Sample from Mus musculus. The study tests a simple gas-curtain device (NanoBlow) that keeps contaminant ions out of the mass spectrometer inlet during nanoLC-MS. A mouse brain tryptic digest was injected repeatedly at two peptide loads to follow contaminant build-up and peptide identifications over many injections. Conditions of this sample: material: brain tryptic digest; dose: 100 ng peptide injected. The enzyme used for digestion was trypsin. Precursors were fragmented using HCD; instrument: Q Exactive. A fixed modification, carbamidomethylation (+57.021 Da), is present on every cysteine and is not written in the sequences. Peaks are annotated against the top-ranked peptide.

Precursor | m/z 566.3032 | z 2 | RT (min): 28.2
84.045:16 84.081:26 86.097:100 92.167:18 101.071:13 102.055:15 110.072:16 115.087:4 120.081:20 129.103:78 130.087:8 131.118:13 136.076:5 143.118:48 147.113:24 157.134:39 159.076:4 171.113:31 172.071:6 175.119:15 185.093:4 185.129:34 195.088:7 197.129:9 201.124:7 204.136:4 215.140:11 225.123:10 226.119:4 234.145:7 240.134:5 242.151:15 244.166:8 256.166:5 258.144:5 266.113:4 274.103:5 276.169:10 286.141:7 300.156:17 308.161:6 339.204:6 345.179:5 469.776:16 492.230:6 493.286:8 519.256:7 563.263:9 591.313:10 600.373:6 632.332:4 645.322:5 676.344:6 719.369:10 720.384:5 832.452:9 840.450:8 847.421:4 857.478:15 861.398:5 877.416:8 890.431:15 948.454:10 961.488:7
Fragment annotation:
147.113 → y1
234.145 → y2
591.313 → y5
719.369 → y6
832.452 → y7
961.488 → y8
171.113 → b2
300.156 → b3
129.103 → y1-H2O
130.087 → y1-NH3
345.179 → y3-NH3
143.118 → a2
84.045 → imm(E-H2O)
84.081 → imm(K-NH3)
86.097 → imm(L/I)
101.071 → imm(Q)
102.055 → imm(E)
Rank 1: GLELQTQQSK
Chance of being right: 99%
Alternatives: none in contention
Mods: none; Elemental formula: C47H82N14O18; Explained intensity: 49%; Cleavages seen: 6 of 9; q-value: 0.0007; Neutral mass: 1130.592 Da; Stretches of unproven order: G1-L2, T6-Q8